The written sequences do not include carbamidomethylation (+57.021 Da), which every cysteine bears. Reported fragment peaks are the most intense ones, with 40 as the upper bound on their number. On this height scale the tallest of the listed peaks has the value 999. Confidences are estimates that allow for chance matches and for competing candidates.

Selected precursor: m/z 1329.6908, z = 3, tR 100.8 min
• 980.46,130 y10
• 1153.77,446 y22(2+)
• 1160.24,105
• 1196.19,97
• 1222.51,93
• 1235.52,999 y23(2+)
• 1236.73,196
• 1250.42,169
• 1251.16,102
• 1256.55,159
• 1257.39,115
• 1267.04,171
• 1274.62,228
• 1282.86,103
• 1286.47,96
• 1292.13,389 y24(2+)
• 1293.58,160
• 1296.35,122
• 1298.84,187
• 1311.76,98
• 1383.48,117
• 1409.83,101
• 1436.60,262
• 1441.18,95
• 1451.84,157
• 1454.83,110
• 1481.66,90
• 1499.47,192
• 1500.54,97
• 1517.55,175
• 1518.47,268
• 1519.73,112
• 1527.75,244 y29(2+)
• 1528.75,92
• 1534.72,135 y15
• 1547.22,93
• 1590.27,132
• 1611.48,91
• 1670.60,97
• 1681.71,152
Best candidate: SWQTAASTVSASNLIYPIFVTDVPDDVQPIASLPGVAR with an M+1 precursor
Match probability: 0.30
Measured neutral mass: 3986.051 Da (M+1 peak)

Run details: The digesting enzyme was trypsin. Fragmentation = CID. MS2 resolution: low (0.5 m/z tolerance).